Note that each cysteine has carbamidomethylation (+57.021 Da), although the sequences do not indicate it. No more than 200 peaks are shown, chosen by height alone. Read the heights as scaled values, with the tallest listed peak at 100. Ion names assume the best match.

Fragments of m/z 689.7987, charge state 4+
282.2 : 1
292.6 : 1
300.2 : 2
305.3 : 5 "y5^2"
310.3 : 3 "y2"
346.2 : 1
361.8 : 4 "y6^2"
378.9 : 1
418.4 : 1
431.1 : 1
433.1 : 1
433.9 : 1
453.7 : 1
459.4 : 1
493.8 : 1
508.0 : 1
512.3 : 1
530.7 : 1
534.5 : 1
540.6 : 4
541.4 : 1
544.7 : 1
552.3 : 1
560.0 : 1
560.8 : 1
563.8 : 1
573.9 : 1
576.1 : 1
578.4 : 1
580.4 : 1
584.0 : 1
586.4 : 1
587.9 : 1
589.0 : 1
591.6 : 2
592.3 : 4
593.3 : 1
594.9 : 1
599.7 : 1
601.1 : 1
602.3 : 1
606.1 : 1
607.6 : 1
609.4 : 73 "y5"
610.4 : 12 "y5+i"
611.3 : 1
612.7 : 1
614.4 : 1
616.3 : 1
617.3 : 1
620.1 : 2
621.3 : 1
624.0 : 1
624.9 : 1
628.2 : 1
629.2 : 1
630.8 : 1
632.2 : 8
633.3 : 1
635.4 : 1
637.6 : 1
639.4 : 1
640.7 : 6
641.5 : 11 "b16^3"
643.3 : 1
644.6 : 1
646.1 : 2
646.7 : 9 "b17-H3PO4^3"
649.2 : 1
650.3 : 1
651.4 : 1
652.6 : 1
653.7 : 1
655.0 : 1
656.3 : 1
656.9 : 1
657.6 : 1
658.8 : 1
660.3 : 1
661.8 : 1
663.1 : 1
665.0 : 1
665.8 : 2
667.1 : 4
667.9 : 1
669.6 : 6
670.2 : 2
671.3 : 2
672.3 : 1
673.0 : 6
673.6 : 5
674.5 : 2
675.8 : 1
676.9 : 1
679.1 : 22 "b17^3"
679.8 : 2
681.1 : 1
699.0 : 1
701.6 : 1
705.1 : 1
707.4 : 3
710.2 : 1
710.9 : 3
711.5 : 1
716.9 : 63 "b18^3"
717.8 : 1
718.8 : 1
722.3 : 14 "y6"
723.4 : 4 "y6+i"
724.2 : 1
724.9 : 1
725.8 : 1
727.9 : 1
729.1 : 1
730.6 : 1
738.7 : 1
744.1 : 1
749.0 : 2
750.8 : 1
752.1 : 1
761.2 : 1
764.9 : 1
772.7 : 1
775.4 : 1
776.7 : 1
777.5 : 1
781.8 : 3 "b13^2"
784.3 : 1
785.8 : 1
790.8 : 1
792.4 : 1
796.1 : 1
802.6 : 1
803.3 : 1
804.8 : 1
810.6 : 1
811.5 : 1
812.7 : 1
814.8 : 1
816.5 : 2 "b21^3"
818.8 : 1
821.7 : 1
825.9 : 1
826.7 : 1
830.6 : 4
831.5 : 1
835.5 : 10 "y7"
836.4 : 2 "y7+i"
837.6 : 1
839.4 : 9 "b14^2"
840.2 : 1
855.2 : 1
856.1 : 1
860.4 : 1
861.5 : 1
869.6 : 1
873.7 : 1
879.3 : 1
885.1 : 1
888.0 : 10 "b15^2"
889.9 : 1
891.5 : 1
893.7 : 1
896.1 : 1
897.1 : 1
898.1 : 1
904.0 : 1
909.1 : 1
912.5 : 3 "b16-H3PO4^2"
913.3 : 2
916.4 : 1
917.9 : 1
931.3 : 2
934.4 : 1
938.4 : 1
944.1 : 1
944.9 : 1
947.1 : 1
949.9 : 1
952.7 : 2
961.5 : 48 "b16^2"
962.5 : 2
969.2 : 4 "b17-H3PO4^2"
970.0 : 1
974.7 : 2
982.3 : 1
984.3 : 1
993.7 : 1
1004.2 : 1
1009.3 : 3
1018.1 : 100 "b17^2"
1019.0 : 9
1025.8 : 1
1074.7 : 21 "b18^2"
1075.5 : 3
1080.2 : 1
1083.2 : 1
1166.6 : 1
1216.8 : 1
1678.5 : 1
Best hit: SS[Phospho]DNDSNRYKDEADPFLIPSDYK
Confidence: 30%
Also possible: S[Phospho]SDNDSNRYKDEADPFLIPSDYK [25%]; SSDNDSNRY[Phospho]KDEADPFLIPSDYK [20%]; SSDNDS[Phospho]NRYKDEADPFLIPSDYK [15%]
The fragments leave the site open.
From protein: (thale cress) hypothetical protein (At3g04470, A0A384KM82); Organism: Arabidopsis thaliana; Observed mass: 2755.166 Da

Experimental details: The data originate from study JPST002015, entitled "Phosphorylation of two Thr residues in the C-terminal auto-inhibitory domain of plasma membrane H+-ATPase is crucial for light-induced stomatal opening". The sample under study is from Arabidopsis thaliana. Protease for the digest: trypsin. Instrument: LTQ Orbitrap. The fragment scans are low resolution (about ±0.5 m/z).